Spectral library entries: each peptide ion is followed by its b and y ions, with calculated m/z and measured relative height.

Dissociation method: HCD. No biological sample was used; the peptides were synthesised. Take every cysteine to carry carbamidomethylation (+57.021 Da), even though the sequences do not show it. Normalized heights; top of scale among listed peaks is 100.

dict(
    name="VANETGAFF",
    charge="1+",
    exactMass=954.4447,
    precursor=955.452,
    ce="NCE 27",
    msms=[(643.305, 100, "b7"), (790.373, 62, "b8"), (313.155, 53, "y2"), (414.198, 43, "b4"), (572.267, 43, "b6"), (285.156, 38, "b3"), (542.261, 36, "y5"), (515.246, 34, "b5"), (671.304, 11, "y6"), (785.346, 11, "y7"), (171.113, 9, "b2"), (384.192, 4, "y3")]
)

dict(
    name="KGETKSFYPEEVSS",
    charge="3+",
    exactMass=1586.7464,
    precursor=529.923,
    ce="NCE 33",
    msms=[(193.082, 100, "y2"), (648.809, 82, "b11^2"), (106.050, 65, "y1"), (584.288, 33, "b10^2"), (941.473, 28, "b8"), (698.343, 14, "b12^2"), (471.240, 10, "b8^2"), (519.766, 9, "b9^2"), (1296.611, 8, "b11"), (544.309, 7, "b5"), (778.409, 5, "b7"), (315.166, 4, "b3"), (416.214, 4, "b4"), (186.124, 2, "b2"), (292.150, 2, "y3"), (389.708, 2, "b7^2"), (631.341, 2, "b6"), (741.859, 2, "b13^2"), (1167.568, 2, "b10")]
)

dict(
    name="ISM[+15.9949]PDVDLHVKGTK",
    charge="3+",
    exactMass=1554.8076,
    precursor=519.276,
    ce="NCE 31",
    msms=[(604.835, 100, "y11^2"), (1208.663, 14, "y11"), (721.869, 13, "y13^2"), (391.748, 11, "y7^2"), (678.353, 11, "y12^2"), (498.795, 9, "y9^2"), (669.404, 9, "y6"), (897.515, 9, "y8"), (201.123, 8, "b2"), (305.182, 8, "y3"), (433.277, 8, "y4"), (532.345, 8, "y5"), (556.309, 6, "y10^2"), (782.488, 6, "y7"), (996.584, 6, "y9"), (147.113, 5, "y1"), (1111.611, 4, "y10"), (335.206, 3, "y6^2"), (248.160, 2, "y2"), (348.159, 2, "b3"), (449.261, 1, "y8^2")]
)

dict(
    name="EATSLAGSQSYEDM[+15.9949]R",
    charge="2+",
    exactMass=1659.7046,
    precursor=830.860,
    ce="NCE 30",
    msms=[(1088.431, 100, "y9"), (1159.468, 83, "y10"), (322.154, 32, "y2"), (816.319, 30, "y6"), (1031.410, 24, "y8"), (944.378, 17, "y7"), (201.087, 16, "b2"), (566.224, 14, "y4"), (1272.552, 14, "y11"), (437.181, 12, "y3"), (502.251, 11, "b5"), (729.287, 11, "y5"), (302.135, 10, "b3"), (389.167, 8, "b4"), (1359.584, 8, "y12"), (175.119, 6, "y1"), (573.288, 6, "b6"), (580.238, 4, "y10^2"), (636.780, 4, "y11^2"), (730.820, 2, "y13^2"), (845.400, 2, "b9"), (1460.632, 2, "y13")]
)

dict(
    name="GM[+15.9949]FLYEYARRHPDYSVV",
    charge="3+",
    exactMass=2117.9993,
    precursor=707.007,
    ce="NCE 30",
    msms=[(957.979, 100, "y15^2"), (827.902, 42, "y13^2"), (205.064, 38, "b2"), (884.444, 37, "y14^2"), (352.133, 17, "b3"), (951.933, 16, "b15^2"), (118.086, 15, "y1"), (746.371, 8, "y12^2"), (1001.467, 8, "b16^2"), (217.155, 6, "y2"), (681.849, 6, "y11^2"), (826.886, 6, "b13^2"), (908.417, 5, "b14^2"), (465.217, 2, "b4"), (652.316, 2, "b10^2"), (679.330, 2, "y6"), (720.846, 2, "b11^2"), (769.372, 2, "b12^2"), (600.318, 1, "y10^2")]
)

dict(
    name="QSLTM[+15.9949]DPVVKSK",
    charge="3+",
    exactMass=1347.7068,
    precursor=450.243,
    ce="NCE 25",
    msms=[(329.218, 100, "y6^2"), (510.773, 100, "y9^2"), (461.308, 46, "y4"), (657.429, 46, "y6"), (460.250, 41, "y8^2"), (567.315, 29, "y10^2"), (386.732, 23, "y7^2"), (610.831, 18, "y11^2"), (560.377, 14, "y5"), (692.292, 12, "b6"), (772.456, 12, "y7"), (234.145, 11, "y2"), (362.240, 11, "y3"), (147.113, 5, "y1"), (216.098, 5, "b2"), (601.808, 5, "b11^2"), (430.230, 4, "b4"), (919.492, 2, "y8")]
)